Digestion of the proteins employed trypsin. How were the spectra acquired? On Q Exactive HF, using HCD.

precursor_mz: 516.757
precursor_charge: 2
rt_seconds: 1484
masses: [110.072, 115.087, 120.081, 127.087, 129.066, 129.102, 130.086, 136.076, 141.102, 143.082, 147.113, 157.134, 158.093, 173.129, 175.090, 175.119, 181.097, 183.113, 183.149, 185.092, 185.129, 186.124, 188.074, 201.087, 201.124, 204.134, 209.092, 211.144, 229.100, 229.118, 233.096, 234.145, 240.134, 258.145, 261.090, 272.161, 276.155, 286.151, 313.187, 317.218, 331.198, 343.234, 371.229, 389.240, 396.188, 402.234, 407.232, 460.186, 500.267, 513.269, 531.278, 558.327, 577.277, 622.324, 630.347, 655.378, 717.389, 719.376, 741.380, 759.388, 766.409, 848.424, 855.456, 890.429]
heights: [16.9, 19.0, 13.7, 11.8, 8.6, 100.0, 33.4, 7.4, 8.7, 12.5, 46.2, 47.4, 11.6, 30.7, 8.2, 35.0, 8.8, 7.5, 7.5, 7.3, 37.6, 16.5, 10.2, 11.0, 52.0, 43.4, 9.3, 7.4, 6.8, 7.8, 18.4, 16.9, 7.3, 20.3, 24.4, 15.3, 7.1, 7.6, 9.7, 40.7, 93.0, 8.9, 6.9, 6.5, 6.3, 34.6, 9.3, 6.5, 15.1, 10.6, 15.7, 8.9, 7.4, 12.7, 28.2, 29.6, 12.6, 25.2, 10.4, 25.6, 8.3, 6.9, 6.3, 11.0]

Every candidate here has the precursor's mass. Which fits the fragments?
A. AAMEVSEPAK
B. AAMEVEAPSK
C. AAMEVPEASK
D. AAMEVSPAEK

Candidate B, AAMEVEAPSK. The matched b and y ions number 6 for A, 9 for B, 7 for C and 7 for D.

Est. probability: 99%
Fragment assignments: a2 (115.087), y1-H2O (129.102), y1-NH3 (130.086), b2 (143.082), y1 (147.113), y2 (234.145), y3-H2O (313.187), y3 (331.198), y4 (402.234), y5-H2O (513.269), y5 (531.278), y6 (630.347), y7-H2O (741.380), y7 (759.388), y8 (890.429)
Probable co-eluting peptide: LAEPSQM[Oxidation]LK [z=2] - b2 (185.129), y3 (407.232), y5 (622.324), y6 (719.376), y7 (848.424)